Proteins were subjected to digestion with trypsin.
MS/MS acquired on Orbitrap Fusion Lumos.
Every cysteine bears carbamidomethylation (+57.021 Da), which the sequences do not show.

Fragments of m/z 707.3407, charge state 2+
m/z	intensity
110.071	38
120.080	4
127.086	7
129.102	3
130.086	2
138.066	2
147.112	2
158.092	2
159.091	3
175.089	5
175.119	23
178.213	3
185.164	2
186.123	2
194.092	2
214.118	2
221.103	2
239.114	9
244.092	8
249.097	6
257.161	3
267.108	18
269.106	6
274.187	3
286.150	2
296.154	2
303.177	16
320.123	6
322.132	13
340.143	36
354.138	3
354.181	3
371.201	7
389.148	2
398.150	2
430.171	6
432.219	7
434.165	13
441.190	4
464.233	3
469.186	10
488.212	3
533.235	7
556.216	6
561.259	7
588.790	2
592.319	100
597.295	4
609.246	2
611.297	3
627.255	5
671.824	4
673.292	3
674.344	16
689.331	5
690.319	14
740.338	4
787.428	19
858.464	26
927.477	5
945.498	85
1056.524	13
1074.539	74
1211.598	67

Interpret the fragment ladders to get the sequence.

The 2+ precursor at m/z 707.3407 corresponds to a neutral mass of 1412.667 Da.

y ions in order from the C-terminus, measured from water plus a proton (19.018):
y1 175.119: +156.101 = R
y2 303.177: +128.058 = Q
y3 432.219: +129.042 = E
y4 561.259: +129.040 = E
y5 674.344: +113.085 = L/I
y6 787.428: +113.084 = L/I
y7 858.464: +71.036 = A
y8 945.498: +87.034 = S
y9 1074.539: +129.041 = E
y10 1211.598: +137.059 = H
From the end of the y ladder to the whole peptide (MH+): 202.08 = a gap, perhaps A + M, or D + S, or T + T

b series, read from the N-terminus, starting from a proton (1.007):
b? 340.143: +339.136 = a gap, left open
b? 469.186: +129.043 = E
b? 556.216: +87.030 = S
b? 627.255: +71.039 = A
b? 740.338: +113.083 = L/I

Partial sequence: [202.08 Da]HESALLEEQR. L is written for L/I.

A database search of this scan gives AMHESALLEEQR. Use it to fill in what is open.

AM weighs 202.078, for the gap of 202.08.
Its calculated mass is 1412.672 Da, and the precursor gives 1412.667.

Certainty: very strong, 99%
Fragment ions: 110.071: immonium H, 158.092: y1-NH3, 175.089: a2, 175.119: y1, 239.114: internal HE-CO, 249.097: internal HE-H2O, 267.108: internal HE, 269.106: internal MH, 286.150: y2-NH3, 303.177: y2, 322.132: b3-H2O, 340.143: b3, 354.138: internal HES, 398.150: internal MHE, 432.219: y3, 441.190: a4, 469.186: b4, 556.216: b5, 561.259: y4, 597.295: y10-H2O^2, 609.246: b6-H2O, 627.255: b6, 671.824: y11^2, 674.344: y5, 740.338: b7, 787.428: y6, 858.464: y7, 945.498: y8, 1056.524: y9-H2O, 1074.539: y9, 1211.598: y10